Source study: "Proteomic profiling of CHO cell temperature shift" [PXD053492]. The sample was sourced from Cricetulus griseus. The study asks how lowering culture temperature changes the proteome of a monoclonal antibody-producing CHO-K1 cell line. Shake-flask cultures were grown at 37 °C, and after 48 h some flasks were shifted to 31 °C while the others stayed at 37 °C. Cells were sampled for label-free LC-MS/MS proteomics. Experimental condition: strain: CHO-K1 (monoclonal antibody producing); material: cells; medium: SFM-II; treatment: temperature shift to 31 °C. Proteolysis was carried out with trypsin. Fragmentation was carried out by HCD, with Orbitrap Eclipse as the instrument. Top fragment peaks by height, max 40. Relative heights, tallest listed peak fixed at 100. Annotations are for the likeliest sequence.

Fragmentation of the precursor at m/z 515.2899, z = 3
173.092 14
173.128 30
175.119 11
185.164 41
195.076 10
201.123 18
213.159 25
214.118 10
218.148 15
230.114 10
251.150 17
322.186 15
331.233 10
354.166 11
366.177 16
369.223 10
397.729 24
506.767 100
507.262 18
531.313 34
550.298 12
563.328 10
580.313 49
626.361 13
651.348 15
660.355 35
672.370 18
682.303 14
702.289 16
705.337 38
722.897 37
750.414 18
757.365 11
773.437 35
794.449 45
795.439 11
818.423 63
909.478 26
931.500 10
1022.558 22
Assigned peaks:
mz,ion
173.128,a(2)
201.123,b(2)
322.186,int(AIH)
366.177,int(HID)
397.729,y(7)^2
580.313,y(10)^2
626.361,y(5)
672.370,y(12)^2
722.897,y(13)^2
750.414,b(7)
794.449,y(7)
909.478,y(8)
1022.558,y(9)
Peptide: VTAIHIDPATHLQK, firm
PTMs: none
Error: -2.6 ppm
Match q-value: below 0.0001
Observed mass: 1542.848 Da
Order not fixed by the main ion series: A3-I4, P8-A9, T10-K14